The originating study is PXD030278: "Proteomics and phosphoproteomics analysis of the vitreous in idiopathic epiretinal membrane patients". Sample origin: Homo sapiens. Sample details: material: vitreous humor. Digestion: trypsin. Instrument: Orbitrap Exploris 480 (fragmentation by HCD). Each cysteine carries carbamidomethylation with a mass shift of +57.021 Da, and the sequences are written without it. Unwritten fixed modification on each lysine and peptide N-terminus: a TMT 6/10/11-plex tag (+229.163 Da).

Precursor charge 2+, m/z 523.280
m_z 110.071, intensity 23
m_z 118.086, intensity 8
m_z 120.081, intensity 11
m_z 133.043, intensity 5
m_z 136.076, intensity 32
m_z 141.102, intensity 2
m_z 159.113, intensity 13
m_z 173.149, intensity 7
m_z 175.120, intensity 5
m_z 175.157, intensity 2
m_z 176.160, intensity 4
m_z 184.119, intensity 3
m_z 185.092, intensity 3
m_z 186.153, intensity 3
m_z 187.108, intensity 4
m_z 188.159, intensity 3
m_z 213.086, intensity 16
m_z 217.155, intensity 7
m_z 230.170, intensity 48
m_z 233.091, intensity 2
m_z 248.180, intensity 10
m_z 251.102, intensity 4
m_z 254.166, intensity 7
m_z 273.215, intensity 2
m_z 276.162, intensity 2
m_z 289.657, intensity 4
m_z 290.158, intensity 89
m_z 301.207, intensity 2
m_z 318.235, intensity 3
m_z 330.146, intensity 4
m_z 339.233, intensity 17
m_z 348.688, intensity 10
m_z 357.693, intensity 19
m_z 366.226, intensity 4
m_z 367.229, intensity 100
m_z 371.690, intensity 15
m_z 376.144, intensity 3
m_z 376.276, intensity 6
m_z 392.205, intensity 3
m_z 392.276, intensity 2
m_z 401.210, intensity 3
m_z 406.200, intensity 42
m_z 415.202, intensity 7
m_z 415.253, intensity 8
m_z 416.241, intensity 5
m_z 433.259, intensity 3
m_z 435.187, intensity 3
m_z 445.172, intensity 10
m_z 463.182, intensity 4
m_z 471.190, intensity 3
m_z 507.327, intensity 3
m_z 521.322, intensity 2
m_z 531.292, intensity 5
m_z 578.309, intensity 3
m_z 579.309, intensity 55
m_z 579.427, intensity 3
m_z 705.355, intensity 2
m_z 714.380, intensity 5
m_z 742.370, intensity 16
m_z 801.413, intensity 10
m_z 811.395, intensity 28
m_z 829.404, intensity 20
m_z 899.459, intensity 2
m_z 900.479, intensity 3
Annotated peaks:
- 367.23: b1
- 579.31: b3
- 230.17: intact tag
- 406.20: b5-H2O 2+
- 136.08: Y immonium
- 811.40: b5-H2O
- 110.07: H immonium
- 829.40: b5
- 339.23: a1
- 213.09: internal-PD
- 742.37: b4
- 371.69: b4 2+
- 159.11: internal-SV-CO
- 801.41: a5
- 118.09: y1
- 415.20: b5 2+
- 217.16: y2
- 714.38: a4
- 463.18: internal-PDYS
- 251.10: internal-YS
- 187.11: internal-SV
- 185.09: internal-PD-CO
- 233.09: internal-YS-H2O
Leading candidate: HPDYSVV [90%]
Modified residues: only the fixed ones; Theoretical neutral mass: 1044.5443 Da; Matched intensity: 64%; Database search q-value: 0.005; Termini: one end was not made by the enzyme